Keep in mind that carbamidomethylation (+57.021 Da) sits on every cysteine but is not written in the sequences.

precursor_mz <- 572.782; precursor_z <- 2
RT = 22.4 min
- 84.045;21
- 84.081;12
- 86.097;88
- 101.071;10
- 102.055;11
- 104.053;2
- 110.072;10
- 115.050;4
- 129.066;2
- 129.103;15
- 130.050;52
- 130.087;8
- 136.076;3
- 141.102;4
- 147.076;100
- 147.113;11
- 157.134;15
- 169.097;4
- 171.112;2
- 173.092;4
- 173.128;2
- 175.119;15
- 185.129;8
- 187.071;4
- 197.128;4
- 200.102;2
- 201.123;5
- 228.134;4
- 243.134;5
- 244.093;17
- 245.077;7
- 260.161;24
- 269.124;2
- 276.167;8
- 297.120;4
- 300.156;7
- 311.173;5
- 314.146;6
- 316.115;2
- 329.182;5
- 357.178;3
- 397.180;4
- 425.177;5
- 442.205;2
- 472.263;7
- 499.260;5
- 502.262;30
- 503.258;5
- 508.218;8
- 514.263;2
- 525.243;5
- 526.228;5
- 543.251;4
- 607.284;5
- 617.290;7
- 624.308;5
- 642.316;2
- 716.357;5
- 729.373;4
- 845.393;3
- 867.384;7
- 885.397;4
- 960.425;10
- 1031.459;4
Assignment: QAGGQTVGGEIQ (prob. 0.99)
Formula: C46H77N15O19
Share of listed intensity explained: 63%
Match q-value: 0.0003
Protein match: PilH (pilH, O30385)
Location: 315-326
Organism: Myxococcus xanthus
Stretches of unproven order: Q1-A2, G8-E10
Peak assignments:
84.045  Imm-E-H2O
86.097  Imm-L/I
101.071  a(1)
102.055  Imm-E
115.050  int. GG
129.066  y(1)-H2O
130.050  y(1)-NH3
147.076  y(1)
173.128  int. TV-CO
187.071  int. GE
200.102  b(2)
201.123  int. TV
243.134  y(2)-NH3
244.093  int. GGE
260.161  y(2)
297.120  b(4)-NH3
300.156  int. GEI
311.173  int. QTV-H2O
314.146  b(4)
329.182  int. QTV
357.178  int. GGEI
425.177  b(5)-NH3
442.205  b(5)
525.243  b(6)-H2O
526.228  b(6)-NH3
543.251  b(6)
624.308  b(7)-H2O
642.316  b(7)
867.384  b(10)-H2O
885.397  b(10)

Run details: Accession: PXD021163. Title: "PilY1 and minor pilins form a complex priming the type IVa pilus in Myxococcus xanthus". Biological source: Myxococcus xanthus DK 1622. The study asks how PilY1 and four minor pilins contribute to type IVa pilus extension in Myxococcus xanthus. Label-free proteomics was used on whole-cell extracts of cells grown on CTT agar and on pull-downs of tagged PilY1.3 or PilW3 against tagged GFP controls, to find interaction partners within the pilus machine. Conditions of this sample: strain: DK1622 derivative. Peptides were produced with trypsin as the protease. Instrument of acquisition: Q Exactive.